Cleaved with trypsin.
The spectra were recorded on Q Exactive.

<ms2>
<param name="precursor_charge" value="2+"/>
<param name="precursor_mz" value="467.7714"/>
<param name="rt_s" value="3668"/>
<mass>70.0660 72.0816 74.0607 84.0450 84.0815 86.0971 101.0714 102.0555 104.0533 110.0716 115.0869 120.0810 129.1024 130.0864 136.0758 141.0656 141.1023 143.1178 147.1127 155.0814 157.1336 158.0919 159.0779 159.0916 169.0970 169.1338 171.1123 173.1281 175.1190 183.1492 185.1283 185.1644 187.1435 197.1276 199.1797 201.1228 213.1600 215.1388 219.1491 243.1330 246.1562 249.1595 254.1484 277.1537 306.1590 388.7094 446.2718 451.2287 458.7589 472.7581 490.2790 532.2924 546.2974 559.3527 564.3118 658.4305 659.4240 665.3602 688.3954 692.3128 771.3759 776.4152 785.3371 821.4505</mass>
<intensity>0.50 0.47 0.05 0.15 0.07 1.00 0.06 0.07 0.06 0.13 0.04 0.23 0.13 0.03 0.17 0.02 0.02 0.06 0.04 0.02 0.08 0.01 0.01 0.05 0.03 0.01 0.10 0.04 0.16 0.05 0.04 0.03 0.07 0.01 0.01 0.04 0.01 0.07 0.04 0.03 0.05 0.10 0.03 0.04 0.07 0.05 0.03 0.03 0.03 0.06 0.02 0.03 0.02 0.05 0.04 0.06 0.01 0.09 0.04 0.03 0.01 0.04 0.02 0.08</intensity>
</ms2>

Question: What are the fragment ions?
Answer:
175.1190  y1
451.2287  y3
564.3118  y4
665.3602  y5
821.4505  y7
171.1123  b2
158.0919  y1-NH3
546.2974  y4-H2O
143.1178  a2
173.1281  int. VT-CO
187.1435  int. TL-CO
197.1276  int. TL-H2O
201.1228  int. VT
215.1388  int. TL
72.0816  immonium V
74.0607  immonium T
84.0450  immonium E-H2O
86.0971  immonium L/I
102.0555  immonium E
120.0810  immonium F

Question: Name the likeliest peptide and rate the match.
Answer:
1. LGVTLFER | secure

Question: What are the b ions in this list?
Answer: b2.